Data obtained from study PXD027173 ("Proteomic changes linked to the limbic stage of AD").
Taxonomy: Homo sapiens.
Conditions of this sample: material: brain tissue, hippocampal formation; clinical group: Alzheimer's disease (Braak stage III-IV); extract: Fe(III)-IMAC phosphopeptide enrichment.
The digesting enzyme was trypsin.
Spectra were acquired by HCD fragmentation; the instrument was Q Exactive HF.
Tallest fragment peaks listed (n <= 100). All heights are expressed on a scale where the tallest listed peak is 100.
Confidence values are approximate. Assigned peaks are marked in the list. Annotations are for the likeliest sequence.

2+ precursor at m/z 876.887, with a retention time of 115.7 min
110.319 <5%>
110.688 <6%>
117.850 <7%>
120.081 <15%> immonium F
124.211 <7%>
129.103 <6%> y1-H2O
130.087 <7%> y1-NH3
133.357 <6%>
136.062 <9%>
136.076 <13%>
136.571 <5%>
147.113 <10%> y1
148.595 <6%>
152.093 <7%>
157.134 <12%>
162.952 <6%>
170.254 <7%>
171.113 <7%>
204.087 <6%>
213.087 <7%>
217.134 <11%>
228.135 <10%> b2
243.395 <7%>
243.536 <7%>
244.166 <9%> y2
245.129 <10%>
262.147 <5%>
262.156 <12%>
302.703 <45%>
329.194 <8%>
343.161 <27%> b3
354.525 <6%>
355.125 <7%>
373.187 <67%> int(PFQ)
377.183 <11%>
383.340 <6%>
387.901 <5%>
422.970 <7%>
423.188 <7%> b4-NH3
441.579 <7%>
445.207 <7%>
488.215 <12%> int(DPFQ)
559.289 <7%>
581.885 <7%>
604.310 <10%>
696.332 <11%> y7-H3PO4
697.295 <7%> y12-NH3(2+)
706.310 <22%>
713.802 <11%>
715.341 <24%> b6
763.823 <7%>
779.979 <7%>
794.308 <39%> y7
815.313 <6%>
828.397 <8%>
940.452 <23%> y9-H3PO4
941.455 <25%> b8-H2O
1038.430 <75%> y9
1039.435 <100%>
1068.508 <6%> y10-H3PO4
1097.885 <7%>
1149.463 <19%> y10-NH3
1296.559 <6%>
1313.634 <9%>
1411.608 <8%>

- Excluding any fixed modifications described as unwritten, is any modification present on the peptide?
  Yes, as follows: phosphorylation on S13.

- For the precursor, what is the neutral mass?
  1751.759 Da. Working: subtract the proton mass 1.00728 from the m/z, then multiply by 2.

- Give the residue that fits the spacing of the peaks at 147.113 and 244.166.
  Measured gap 97.053 versus residue mass 97.053: a match to proline (P).

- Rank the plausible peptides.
  LNDPFQPFPGNDS(ph)PK
How sure: high, 99%

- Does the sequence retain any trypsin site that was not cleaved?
  None present.

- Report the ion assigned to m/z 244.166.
  Peak m/z 244.166 -> y2: the last 2 residues (PK), charge 1+.